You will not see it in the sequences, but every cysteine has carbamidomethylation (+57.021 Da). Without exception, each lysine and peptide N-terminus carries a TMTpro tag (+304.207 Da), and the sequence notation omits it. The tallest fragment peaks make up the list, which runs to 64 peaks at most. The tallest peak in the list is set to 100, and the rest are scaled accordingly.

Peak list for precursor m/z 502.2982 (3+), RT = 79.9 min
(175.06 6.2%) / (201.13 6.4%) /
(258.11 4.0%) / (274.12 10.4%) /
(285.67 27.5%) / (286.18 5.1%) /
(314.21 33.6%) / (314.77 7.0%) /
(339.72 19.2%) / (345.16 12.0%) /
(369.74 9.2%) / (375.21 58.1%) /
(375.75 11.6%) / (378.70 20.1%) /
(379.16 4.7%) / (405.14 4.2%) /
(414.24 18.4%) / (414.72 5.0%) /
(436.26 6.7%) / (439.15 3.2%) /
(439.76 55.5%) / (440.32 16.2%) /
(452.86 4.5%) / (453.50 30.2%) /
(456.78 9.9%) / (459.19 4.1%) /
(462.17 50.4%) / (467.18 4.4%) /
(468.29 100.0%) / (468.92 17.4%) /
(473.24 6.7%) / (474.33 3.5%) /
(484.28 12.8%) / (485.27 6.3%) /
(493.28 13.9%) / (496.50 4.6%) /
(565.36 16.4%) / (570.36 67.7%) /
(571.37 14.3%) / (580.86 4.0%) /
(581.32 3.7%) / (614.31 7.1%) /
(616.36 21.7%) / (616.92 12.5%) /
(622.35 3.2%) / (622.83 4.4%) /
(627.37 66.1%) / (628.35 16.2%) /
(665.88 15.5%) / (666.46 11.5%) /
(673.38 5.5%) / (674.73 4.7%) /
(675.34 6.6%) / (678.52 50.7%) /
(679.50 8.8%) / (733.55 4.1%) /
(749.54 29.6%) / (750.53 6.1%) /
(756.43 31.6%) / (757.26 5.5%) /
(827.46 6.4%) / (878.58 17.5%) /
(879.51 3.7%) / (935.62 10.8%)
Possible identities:
1. LFLAEGPQAVR: high, 99%
Mods: only the fixed ones | Elemental formula: C63[13C]7H114N16[15N]2O18 | Monoisotopic mass: 1503.8734 Da | Precursor mass error: -0.4 ppm | Bonds covered: 9 of 10 | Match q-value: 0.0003 | Measured neutral mass: 1503.873 Da
Fragment ions: y1 at 175.06, y2 at 274.12, y3 at 345.16, y4 at 473.24, y5 at 570.36, y5 2+ at 285.67, y6 at 627.37, y6 2+ at 314.21, y7 at 756.43, y7 2+ at 378.70, y8 at 827.46, y8 2+ at 414.24, b2 at 565.36, b3 at 678.52, b3 2+ at 339.72, b4 at 749.54, b5 at 878.58, b5 2+ at 439.76, b6 at 935.62, b6 2+ at 468.29, b8 2+ at 580.86, b9 2+ at 616.36, b10 2+ at 665.88, y7-H2O 2+ at 369.74, y5 isotope at 571.37, y6 isotope at 628.35, b3 isotope at 679.50, b4 isotope at 750.53, y7 isotope at 757.26, b5 isotope at 879.51

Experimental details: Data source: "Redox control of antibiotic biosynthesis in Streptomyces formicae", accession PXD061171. The sample derives from Streptomyces formicae. Experimental condition: material: whole-cell biomass; medium: SFM agar; time: 5 days growth. Digestion: trypsin. Run on Orbitrap Eclipse, fragmented with CID. Fragment m/z values are accurate only to about 0.5.